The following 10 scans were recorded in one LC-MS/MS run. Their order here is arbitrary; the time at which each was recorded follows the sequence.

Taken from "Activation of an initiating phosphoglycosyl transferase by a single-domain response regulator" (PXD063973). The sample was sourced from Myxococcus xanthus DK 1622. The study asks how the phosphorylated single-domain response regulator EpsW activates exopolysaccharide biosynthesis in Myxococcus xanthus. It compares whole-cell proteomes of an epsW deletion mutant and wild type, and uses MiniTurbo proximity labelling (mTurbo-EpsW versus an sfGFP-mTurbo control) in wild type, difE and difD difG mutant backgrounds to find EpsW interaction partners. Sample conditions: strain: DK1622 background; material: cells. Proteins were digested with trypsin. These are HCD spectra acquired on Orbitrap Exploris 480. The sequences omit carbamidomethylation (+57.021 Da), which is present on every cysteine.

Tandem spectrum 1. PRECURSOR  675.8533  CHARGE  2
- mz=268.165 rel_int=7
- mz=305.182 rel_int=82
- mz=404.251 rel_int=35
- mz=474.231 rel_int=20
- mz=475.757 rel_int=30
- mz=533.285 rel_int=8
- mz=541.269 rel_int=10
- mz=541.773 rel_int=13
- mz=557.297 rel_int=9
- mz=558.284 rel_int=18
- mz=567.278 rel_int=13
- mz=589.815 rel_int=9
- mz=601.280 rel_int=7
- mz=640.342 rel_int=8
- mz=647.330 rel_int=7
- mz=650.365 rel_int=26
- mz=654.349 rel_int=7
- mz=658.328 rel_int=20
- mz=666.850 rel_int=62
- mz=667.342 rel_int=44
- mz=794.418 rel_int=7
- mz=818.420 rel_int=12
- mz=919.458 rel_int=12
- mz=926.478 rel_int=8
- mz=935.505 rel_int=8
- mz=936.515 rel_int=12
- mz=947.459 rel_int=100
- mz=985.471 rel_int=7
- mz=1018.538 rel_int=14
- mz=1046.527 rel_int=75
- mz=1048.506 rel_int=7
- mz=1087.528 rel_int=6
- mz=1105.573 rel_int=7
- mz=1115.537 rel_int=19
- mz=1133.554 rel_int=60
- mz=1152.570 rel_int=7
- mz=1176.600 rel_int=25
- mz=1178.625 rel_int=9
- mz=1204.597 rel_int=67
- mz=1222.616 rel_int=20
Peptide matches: {"ATLDRFNEVSAK": "very high, 99%"}
Peak annotations: b3-18 = 268.165 | y3 = 305.182 | y4 = 404.251 | b8^2+ = 474.231 | y8^2+ = 475.757 | y5 = 533.285 | b5 = 557.297 | b10-18^2+ = 558.284 | b10^2+ = 567.278 | y10^2+ = 589.815 | y11^2+ = 640.342 | y6 = 647.330 | prec-18^2+ = 666.850 | prec-17^2+ = 667.342 | y7 = 794.418 | b7 = 818.420 | a8 = 919.458 | b8 = 947.459 | a9 = 1018.538 | b9 = 1046.527 | y9-17 = 1048.506 | b10-18 = 1115.537 | b10 = 1133.554 | a11 = 1176.600 | y10 = 1178.625 | b11 = 1204.597
tR = 15.6 min

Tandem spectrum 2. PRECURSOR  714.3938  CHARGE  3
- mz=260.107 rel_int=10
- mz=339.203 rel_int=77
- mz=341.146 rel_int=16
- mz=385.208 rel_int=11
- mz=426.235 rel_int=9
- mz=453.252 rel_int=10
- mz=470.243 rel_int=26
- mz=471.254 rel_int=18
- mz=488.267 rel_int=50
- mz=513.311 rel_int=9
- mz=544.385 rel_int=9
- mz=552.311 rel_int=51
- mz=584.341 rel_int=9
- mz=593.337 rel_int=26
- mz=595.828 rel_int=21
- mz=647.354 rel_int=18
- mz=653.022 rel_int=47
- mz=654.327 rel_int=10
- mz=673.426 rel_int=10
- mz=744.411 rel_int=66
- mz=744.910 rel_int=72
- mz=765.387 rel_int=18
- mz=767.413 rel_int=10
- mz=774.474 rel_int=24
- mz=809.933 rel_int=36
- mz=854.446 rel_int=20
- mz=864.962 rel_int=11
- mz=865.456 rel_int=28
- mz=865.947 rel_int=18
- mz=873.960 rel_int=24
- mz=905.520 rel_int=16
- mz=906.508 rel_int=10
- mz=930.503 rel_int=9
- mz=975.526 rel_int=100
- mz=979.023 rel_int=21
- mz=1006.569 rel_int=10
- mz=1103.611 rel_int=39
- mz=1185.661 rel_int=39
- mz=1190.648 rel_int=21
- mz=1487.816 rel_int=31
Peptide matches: {"AIPIQMPSLSPTMTEGKIVK": "very high, 99%"}
Peak annotations: internal QM = 260.107 | internal PIQ = 339.203 | internal PSLS = 385.208 | internal PIQM = 470.243 | y5 = 544.385 | y10^2+ = 552.311 | y11^2+ = 595.828 | y18^3+ = 653.022 | internal PIQMPS = 654.327 | y6 = 673.426 | y14^2+ = 744.411 | y14^2+ isotope = 744.910 | y7 = 774.474 | y15^2+ = 809.933 | y16-18^2+ = 864.962 | y16-17^2+ = 865.456 | y16^2+ = 873.960 | y8 = 905.520 | y17^2+ = 930.503 | y18^2+ = 979.023 | y9 = 1006.569 | y10 = 1103.611 | y11 = 1190.648 | y14 = 1487.816
tR = 30.3 min

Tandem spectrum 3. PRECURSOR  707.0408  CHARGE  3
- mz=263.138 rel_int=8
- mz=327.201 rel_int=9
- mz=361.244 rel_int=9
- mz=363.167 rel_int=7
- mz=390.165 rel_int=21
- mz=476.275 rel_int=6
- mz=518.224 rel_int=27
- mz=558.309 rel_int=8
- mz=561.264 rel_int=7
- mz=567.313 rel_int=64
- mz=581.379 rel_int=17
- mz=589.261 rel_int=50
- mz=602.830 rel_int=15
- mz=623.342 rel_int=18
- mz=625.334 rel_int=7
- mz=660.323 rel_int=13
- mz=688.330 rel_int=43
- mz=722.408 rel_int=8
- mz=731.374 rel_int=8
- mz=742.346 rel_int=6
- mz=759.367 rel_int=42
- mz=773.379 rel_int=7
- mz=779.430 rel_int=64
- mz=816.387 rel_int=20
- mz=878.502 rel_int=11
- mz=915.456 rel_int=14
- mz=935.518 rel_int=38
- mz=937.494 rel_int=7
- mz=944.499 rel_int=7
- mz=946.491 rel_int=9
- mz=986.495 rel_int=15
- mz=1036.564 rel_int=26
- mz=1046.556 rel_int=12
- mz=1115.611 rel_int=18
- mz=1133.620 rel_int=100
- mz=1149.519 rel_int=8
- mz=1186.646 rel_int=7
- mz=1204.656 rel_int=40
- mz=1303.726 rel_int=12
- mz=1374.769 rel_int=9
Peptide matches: {"NIPEYQAVAPTGVGVFDTLK": "very high, 99%"}
Peak annotations: y3 = 361.244 | internal YQA = 363.167 | internal PEY = 390.165 | y4 = 476.275 | internal PEYQ = 518.224 | y11-18^2+ = 558.309 | y11^2+ = 567.313 | internal PEYQA = 589.261 | y12^2+ = 602.830 | y5 = 623.342 | internal PEYQAV = 688.330 | y6 = 722.408 | y7 = 779.430 | b7 = 816.387 | y8 = 878.502 | b8 = 915.456 | y9 = 935.518 | y18-18^2+ = 937.494 | y18^2+ = 946.491 | b9 = 986.495 | y10 = 1036.564 | y11-18 = 1115.611 | y11 = 1133.620 | y12-18 = 1186.646 | y12 = 1204.656 | y13 = 1303.726 | y14 = 1374.769
tR = 33.2 min

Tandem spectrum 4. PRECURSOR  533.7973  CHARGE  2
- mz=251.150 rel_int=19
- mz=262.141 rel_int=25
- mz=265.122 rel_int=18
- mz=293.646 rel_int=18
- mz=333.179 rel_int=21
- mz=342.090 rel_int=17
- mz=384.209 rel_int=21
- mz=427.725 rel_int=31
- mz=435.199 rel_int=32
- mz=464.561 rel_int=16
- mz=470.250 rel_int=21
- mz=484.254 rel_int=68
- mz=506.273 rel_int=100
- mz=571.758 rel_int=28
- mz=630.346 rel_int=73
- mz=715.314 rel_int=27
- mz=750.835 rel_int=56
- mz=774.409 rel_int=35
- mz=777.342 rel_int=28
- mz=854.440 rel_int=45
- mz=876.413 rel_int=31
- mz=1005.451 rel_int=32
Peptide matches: {"VLSHPTVADK": "very high, 99%"}
Peak annotations: y2 = 262.141 | y3 = 333.179 | y7^2+ = 384.209 | y8^2+ = 427.725 | y6 = 630.346 | y8 = 854.440
tR = 9.7 min

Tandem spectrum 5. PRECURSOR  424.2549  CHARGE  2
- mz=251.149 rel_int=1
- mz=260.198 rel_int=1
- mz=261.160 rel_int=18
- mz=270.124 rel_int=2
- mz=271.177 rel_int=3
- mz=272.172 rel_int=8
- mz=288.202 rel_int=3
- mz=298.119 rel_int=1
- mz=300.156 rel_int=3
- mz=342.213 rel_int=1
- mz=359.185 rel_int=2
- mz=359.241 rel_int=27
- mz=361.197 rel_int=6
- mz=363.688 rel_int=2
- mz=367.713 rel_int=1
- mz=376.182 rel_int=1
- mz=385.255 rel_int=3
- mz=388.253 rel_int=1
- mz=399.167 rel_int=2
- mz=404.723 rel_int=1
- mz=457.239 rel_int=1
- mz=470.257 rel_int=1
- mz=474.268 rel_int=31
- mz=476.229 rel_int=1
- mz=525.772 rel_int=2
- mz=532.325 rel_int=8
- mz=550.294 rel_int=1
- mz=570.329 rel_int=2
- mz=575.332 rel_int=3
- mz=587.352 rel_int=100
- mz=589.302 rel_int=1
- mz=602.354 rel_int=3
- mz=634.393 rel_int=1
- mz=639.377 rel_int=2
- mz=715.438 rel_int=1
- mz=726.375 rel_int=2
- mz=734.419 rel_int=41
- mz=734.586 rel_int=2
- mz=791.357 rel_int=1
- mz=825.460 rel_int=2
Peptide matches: {"LFLDAIR": "high, 95%"}
Peak annotations: b2 = 261.160 | y2-17 = 271.177 | y2 = 288.202 | internal LDA = 300.156 | y3-17 = 342.213 | y3 = 359.241 | y6^2+ = 367.713 | y4-17 = 457.239 | y4 = 474.268 | y5-17 = 570.329 | y5 = 587.352 | y6 = 734.419
tR = 27.8 min

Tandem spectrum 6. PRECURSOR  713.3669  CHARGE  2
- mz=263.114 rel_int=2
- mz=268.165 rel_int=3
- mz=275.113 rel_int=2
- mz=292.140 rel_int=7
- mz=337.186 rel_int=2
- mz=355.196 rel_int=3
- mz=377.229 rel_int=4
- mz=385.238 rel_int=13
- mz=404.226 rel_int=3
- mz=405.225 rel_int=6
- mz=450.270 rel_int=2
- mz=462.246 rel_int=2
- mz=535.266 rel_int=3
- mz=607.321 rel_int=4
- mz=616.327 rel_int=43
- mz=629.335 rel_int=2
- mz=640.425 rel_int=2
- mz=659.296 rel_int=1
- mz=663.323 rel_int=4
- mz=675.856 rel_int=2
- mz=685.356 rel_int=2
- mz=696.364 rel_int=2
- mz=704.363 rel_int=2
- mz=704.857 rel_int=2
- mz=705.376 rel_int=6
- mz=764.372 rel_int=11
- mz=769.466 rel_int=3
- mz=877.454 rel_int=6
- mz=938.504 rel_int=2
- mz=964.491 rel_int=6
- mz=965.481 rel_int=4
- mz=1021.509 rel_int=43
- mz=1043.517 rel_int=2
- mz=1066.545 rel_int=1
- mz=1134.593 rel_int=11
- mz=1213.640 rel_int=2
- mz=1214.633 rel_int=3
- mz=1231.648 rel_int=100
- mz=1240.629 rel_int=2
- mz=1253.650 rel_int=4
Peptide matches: {"GHPIGSLTQMGTAR": "very high, 99%"}
Peak annotations: internal PIG = 268.165 | b3 = 292.140 | internal PIGS = 355.196 | a4 = 377.229 | y4 = 404.226 | b4 = 405.225 | b5 = 462.246 | y5 = 535.266 | y12-18^2+ = 607.321 | y12^2+ = 616.327 | y6 = 663.323 | y13-18^2+ = 675.856 | prec-18^2+ = 704.363 | prec-17^2+ = 704.857 | y7 = 764.372 | y8 = 877.454 | y9 = 964.491 | y10 = 1021.509 | y11 = 1134.593 | y12-18 = 1213.640 | y12-18 isotope = 1214.633 | y12 = 1231.648
tR = 16.4 min

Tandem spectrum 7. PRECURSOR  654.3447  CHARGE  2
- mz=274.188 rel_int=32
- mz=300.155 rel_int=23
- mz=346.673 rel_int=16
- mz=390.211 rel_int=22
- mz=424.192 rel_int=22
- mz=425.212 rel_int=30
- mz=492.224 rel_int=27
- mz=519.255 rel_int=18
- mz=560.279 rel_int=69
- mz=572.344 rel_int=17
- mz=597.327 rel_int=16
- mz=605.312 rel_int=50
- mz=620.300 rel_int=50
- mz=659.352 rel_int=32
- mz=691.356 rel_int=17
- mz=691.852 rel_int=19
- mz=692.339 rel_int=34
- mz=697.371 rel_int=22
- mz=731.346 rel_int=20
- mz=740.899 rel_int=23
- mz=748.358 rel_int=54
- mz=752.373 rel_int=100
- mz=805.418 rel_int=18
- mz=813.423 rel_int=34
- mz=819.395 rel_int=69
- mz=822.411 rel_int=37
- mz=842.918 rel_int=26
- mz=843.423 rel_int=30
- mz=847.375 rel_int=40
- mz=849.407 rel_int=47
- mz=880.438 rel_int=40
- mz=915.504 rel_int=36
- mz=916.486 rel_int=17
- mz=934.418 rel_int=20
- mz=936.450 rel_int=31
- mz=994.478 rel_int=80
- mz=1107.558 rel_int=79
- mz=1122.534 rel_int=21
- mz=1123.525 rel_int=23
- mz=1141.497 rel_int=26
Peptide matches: {"TVLNQFLMDAR": "very high, 99%"}
Peak annotations: y4 = 492.224 | y5 = 605.312 | y6 = 752.373 | y7 = 880.438 | y8 = 994.478 | y9 = 1107.558
tR = 30.9 min

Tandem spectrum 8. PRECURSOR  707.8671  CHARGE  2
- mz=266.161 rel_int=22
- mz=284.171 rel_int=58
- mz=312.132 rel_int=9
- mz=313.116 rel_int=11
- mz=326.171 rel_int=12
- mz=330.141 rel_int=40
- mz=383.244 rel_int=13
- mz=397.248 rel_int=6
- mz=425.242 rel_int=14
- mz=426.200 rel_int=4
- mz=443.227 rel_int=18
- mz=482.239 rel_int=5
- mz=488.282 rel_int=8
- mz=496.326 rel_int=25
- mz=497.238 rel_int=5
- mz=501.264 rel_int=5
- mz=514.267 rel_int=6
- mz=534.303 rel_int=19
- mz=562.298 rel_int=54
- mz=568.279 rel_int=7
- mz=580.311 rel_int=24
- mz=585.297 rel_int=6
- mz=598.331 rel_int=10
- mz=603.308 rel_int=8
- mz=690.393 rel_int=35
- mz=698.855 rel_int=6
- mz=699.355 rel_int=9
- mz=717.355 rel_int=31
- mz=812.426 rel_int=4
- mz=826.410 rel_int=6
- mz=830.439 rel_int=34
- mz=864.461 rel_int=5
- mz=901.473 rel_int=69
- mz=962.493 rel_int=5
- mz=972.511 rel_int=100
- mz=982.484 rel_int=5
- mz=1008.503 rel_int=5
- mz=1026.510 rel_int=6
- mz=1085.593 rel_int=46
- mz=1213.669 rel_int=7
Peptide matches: {"NSQLAALNDELAR": "very high, 99%"}
Peak annotations: b3-18 = 312.132 | b3-17 = 313.116 | b3 = 330.141 | b4-17 = 426.200 | b4 = 443.227 | y4 = 488.282 | b5-17 = 497.238 | b5 = 514.267 | y10-18^2+ = 534.303 | b6-17 = 568.279 | b6 = 585.297 | y11-18^2+ = 598.331 | y5 = 603.308 | prec-18^2+ = 698.855 | prec-17^2+ = 699.355 | y6 = 717.355 | b8 = 812.426 | y7 = 830.439 | y8 = 901.473 | y9 = 972.511 | y10 = 1085.593 | y11 = 1213.669
tR = 23.5 min

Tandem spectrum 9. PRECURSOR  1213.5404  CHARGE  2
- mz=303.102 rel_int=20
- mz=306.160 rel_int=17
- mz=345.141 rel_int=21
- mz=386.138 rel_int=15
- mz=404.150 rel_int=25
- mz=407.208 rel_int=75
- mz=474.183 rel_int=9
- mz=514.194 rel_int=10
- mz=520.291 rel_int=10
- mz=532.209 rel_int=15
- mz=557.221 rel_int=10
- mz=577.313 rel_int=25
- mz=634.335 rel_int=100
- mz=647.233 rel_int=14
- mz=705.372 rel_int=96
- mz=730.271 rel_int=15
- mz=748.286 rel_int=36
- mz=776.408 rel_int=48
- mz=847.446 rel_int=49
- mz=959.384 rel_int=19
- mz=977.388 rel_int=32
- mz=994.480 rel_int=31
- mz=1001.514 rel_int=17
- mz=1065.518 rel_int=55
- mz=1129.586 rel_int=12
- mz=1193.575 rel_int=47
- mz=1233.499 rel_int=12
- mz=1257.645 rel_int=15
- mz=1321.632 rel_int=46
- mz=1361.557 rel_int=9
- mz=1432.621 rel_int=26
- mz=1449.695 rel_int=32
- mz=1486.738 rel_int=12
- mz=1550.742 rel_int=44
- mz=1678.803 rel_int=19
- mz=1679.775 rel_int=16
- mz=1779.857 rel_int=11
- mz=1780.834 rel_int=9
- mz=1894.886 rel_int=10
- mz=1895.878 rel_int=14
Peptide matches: {"[Acetyl]-METQDTQTQQQAM[Oxidation]AAAGGITMR": "very high, 99%"}
Peak annotations: b2 = 303.102 | y2 = 306.160 | internal TQD = 345.141 | b3-18 = 386.138 | b3 = 404.150 | y3 = 407.208 | internal ETQD = 474.183 | b4-18 = 514.194 | y4 = 520.291 | b4 = 532.209 | y5 = 577.313 | y6 = 634.335 | b5 = 647.233 | y7 = 705.372 | b6-18 = 730.271 | b6 = 748.286 | y8 = 776.408 | y9 = 847.446 | b8-18 = 959.384 | b8 = 977.388 | y10 = 994.480 | y11-64 = 1001.514 | y11 = 1065.518 | y12-64 = 1129.586 | y12 = 1193.575 | b10 = 1233.499 | y13-64 = 1257.645 | y13 = 1321.632 | b11 = 1361.557 | y14 = 1449.695 | y15-64 = 1486.738 | y15 = 1550.742 | y16 = 1678.803 | y17 = 1779.857 | y18 = 1894.886 | y18 isotope = 1895.878
tR = 23.7 min

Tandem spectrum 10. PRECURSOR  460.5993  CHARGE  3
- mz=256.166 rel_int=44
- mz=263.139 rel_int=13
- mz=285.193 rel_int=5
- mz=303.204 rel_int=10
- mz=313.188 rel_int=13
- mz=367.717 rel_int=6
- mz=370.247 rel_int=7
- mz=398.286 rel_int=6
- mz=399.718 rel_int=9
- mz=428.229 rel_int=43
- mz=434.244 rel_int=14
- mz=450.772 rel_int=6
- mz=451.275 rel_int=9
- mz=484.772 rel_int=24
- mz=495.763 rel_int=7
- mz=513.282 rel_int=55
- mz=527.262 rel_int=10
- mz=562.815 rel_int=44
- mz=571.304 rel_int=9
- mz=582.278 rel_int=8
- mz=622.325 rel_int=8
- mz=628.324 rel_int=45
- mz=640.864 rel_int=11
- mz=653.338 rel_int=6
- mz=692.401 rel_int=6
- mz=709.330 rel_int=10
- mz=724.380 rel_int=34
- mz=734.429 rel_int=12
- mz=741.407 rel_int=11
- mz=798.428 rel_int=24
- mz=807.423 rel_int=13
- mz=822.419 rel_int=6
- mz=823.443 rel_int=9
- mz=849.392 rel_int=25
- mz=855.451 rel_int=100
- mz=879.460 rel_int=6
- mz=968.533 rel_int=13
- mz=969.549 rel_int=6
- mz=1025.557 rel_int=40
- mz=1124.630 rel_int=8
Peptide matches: {"VGVVGLGGLGHMGVK": "very high, 99%"}
Peak annotations: b3 = 256.166 | y3-18 = 285.193 | y3 = 303.204 | internal GVVG = 313.188 | y8^2+ = 399.718 | y9^2+ = 428.229 | y4 = 434.244 | y10^2+ = 484.772 | y11^2+ = 513.282 | y12^2+ = 562.815 | y5 = 571.304 | y6 = 628.324 | y14^2+ = 640.864 | y7-17 = 724.380 | y7 = 741.407 | y8 = 798.428 | y9 = 855.451 | y10 = 968.533 | y11 = 1025.557 | y12 = 1124.630
tR = 25.2 min